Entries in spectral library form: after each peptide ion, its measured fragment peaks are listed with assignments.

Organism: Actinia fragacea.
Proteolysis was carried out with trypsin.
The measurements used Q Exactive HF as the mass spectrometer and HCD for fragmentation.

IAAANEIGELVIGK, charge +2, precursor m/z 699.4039
110.072   17
115.087   8 AA-CO internal
120.081   15
129.103   30 y(1)-H2O
136.076   100
143.082   10 AA internal
147.113   13 y(1)
155.082   12
157.134   38 a(2)
173.092   17
175.119   6
183.077   10
185.129   74 b(2)
186.088   6 AN internal
199.181   10
201.087   38
201.124   14
204.135   40 y(2)
210.304   6
211.144   11
226.119   6
227.176   14
243.109   23
244.094   15 NE internal
256.166   49 b(3)
257.125   10 AAN internal
270.109   17
272.125   6
299.207   7 y(3)-H2O
300.156   11 EIG internal
315.130   8 ANE internal
317.219   36 y(3)
327.203   8 b(4)
341.182   8
356.193   7
369.178   13
386.167   10 AANE internal
396.224   7
399.224   15 GELV internal
416.287   16 y(4)
424.219   11 b(5)-NH3
454.230   6
457.204   8
512.308   12
517.751   19
521.244   6
529.371   8 y(5)
553.262   13 b(6)-NH3
666.326   11
679.310   10
715.435   56 y(7)
764.398   9
770.375   7
792.390   8
828.519   40 y(8)
929.446   8
937.434   9
957.564   14 y(9)
1034.495   26
1057.566   10
1071.605   31 y(10)
1142.641   16 y(11)
1213.678   18 y(12)
1284.709   7 y(13)
Estimated confidence: 99%